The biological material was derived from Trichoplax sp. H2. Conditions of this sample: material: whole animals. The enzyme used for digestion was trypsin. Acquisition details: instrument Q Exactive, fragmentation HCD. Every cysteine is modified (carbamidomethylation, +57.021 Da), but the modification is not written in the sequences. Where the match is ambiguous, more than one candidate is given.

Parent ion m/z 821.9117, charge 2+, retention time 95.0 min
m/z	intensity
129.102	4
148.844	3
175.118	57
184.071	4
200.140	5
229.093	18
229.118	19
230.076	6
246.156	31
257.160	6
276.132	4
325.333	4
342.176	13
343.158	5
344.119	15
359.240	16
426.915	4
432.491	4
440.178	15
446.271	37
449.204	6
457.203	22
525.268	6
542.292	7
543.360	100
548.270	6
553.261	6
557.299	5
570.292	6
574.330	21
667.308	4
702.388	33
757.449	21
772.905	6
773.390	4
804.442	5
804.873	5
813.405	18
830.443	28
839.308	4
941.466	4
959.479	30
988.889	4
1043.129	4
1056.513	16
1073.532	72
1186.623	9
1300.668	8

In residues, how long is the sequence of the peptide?
The peptide is 14 residues long.

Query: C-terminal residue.
Arginine, i.e. R.

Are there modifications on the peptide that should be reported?
Modifications to report: none.

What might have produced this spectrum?
1) IDNNLNEQQQSLAR, secure

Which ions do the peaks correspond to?
175.118 -> y1+, 246.156 -> y2+, 359.240 -> y3+, 446.271 -> y4+, 574.330 -> y5+, 702.388 -> y6+, 830.443 -> y7+, 959.479 -> y8+, 1073.532 -> y9+, 1186.623 -> y10+, 1300.668 -> y11+, 229.118 -> b2+, 343.158 -> b3+, 457.203 -> b4+, 570.292 -> b5+, 557.299 -> y5-NH3+, 1056.513 -> y9-NH3+, 440.178 -> b4-NH3+, 553.261 -> b5-NH3+, 667.308 -> b6-NH3+, 542.292 -> a5+, 813.405 -> parent-NH3++, 229.093 -> internal-NN, 230.076 -> internal-DN, 342.176 -> internal-NNL, 344.119 -> internal-DNN

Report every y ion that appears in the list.
y1, y2, y3, y4, y5, y6, y7, y8, y9, y10 and y11.

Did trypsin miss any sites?
The peptide contains none.

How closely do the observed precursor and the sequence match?
With a calculated m/z of 821.9108, the error comes to +1.1 ppm.